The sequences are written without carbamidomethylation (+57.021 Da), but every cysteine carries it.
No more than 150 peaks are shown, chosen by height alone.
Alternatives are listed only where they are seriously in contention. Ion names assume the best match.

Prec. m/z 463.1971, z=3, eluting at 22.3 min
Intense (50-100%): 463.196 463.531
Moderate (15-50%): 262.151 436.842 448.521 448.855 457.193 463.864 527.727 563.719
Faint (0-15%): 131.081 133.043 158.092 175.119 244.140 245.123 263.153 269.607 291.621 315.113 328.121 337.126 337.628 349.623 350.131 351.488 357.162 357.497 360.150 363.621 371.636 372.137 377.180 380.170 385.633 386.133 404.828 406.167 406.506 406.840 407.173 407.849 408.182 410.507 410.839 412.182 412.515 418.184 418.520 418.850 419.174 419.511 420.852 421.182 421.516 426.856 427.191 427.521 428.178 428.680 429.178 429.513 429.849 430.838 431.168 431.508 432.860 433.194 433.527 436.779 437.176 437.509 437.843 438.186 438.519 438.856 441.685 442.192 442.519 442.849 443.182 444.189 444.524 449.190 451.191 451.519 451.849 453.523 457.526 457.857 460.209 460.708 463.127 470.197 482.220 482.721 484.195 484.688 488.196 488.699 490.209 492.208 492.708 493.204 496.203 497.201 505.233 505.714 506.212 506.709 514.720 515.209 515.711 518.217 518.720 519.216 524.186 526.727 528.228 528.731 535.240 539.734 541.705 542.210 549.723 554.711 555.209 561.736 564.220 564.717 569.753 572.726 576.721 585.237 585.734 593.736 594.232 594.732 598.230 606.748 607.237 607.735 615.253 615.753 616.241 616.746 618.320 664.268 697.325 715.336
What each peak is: nothing assigned
Matches: no confident match
Neutral mass: 1386.569 Da

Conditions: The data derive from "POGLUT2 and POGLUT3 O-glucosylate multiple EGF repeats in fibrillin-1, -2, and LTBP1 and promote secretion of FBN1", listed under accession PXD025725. Organism: Homo sapiens. Recorded for this sample: strain: HEK293T; material: recombinant protein purified from conditioned medium; genotype: wild type; protein: FBN2 N-terminal fragment. Protease used: trypsin. Fragmentation by HCD; spectra measured on Q Exactive.